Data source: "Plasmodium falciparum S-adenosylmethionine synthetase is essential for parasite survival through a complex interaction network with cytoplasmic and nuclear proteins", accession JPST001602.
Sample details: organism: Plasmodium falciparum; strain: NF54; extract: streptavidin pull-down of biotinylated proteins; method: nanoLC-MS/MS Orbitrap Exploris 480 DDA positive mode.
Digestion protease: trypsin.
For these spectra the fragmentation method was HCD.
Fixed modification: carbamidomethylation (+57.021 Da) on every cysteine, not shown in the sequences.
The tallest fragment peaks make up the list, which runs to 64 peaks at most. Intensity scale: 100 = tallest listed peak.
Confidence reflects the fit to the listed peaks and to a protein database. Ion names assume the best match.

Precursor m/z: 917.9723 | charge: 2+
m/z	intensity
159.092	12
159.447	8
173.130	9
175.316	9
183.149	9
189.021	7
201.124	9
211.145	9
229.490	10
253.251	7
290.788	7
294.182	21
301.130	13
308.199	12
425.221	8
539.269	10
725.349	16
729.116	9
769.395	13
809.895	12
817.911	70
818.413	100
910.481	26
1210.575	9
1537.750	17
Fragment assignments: Imm-W = 159.092 | a2 = 173.130 | internal-PL-CO = 183.149 | b2 = 201.124 | internal-PL = 211.145 | y2 = 294.182 | internal-WN = 301.130 | internal-PPL = 308.199 | y3 = 425.221 | y4 = 539.269 | y5 = 725.349 | y12²⁺ = 769.395 | y13²⁺ = 817.911 | y13²⁺ M+1 = 818.413 | y12 = 1537.750
Putative peptide: LSPPLFNNNIWNMFK (confidence 90%)
Modified residues: none; Elemental formula: C87H127N21O21S; Mass error: +3.5 ppm; Intensity explained: 76%; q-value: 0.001; Residues whose order the peaks leave open: L1-S2, P4-I10, F14-K15